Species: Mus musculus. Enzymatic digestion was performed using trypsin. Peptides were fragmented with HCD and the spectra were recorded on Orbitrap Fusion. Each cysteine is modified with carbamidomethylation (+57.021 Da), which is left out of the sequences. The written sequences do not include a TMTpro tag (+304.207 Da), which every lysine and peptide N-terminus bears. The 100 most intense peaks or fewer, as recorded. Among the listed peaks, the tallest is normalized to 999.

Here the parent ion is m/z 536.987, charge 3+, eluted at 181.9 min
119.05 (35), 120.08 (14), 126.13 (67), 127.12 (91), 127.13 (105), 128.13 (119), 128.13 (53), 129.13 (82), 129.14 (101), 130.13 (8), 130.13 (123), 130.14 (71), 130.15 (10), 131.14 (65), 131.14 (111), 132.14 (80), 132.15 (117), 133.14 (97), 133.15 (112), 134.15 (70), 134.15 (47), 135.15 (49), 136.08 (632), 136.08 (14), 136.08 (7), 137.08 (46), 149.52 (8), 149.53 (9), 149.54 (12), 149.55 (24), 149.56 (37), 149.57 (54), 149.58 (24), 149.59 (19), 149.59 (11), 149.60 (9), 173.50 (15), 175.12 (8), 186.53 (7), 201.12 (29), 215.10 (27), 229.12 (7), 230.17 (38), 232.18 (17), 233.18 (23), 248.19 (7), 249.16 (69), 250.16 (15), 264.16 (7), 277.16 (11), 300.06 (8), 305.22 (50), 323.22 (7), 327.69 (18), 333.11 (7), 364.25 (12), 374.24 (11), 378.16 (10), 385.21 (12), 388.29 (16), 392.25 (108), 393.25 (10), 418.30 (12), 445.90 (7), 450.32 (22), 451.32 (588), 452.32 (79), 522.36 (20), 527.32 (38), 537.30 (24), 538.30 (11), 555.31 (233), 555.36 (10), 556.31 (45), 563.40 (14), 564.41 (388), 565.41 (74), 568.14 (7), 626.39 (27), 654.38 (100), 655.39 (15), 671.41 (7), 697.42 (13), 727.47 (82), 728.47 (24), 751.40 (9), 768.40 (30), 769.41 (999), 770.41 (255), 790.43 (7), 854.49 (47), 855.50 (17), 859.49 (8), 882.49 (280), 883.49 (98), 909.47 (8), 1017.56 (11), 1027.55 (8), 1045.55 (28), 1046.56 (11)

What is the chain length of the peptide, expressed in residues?
It has 8 residues.

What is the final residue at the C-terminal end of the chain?
Residue: lysine (K).

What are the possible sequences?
{"SYVDLYLK": "99%"}

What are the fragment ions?
451.32: y1 | 564.41: y2 | 727.47: y3 | 392.25: b1 | 555.31: b2 | 654.38: b3 | 769.41: b4 | 882.49: b5 | 1045.55: b6 | 751.40: b4-18 | 1027.55: b6-18 | 364.25: a1 | 527.32: a2 | 626.39: a3 | 854.49: a5 | 1017.56: a6 | 201.12: int DL-28 | 215.10: int VD | 229.12: int DL | 249.16: int LY-28 | 277.16: int LY | 378.16: int YVD | 136.08: immonium Y | 305.22: tag ion | 126.13: reporter | 127.12: reporter | 127.13: reporter | 128.13: reporter | 128.13: reporter | 129.13: reporter | 129.14: reporter | 130.13: reporter | 130.13: reporter | 130.14: reporter | 130.15: reporter | 131.14: reporter | 131.14: reporter | 132.14: reporter | 132.15: reporter | 133.14: reporter | 133.15: reporter | 134.15: reporter | 134.15: reporter | 135.15: reporter | 137.08: immonium Y isotope | 250.16: int LY-28 isotope | 393.25: b1 isotope | 452.32: y1 isotope | 556.31: b2 isotope | 565.41: y2 isotope | 655.39: b3 isotope | 728.47: y3 isotope | 770.41: b4 isotope | 855.50: a5 isotope | 883.49: b5 isotope | 1046.56: b6 isotope

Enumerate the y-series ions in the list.
y1, y2 and y3.

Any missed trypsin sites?
Missed cleavages: none.

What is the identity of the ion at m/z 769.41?
m/z 769.41 is b4: the first 4 residues (SYVD), charge 1+.